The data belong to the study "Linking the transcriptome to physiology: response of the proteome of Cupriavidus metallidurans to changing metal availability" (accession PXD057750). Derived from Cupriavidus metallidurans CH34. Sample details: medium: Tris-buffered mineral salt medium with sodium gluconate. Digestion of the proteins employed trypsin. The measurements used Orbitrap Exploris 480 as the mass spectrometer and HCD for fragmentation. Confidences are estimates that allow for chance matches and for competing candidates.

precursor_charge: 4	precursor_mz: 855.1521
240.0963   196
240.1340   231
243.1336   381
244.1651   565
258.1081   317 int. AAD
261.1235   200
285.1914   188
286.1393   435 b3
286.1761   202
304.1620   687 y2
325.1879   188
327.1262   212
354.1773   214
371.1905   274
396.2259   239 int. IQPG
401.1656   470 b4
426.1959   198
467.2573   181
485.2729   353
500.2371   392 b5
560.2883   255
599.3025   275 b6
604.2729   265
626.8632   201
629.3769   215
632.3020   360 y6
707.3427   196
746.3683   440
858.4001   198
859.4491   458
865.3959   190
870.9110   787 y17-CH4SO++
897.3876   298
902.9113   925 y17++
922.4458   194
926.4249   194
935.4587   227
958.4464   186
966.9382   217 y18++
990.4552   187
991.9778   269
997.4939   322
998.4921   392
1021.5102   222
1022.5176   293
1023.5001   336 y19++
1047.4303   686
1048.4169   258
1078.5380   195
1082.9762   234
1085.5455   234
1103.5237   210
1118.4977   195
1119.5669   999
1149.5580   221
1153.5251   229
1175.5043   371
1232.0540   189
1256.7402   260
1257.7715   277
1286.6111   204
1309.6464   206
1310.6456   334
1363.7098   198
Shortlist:
#1 DGLDVVVDAGATC(cam)VIQPGGSM(ox)RDDEVIAAADER: 90%
Calculated mass: 3416.5824 Da
Matched intensity: 28%
Bond coverage: 9 of 32
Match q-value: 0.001
Organism: Cupriavidus metallidurans
Measured neutral mass: 3416.579 Da
Order taken from the database: D1-L3, V7-V14, P17-I27, A28-D31, E32-R33
Probably mixed in: IELSSSQQTEINLPYITADASGPK [z=3] - 243.1336: b2 | 244.1651: y2 | 746.3683: y8 | 859.4491: y9 | 1022.5176: y10 | 1103.5237: b10 | 1119.5669: y11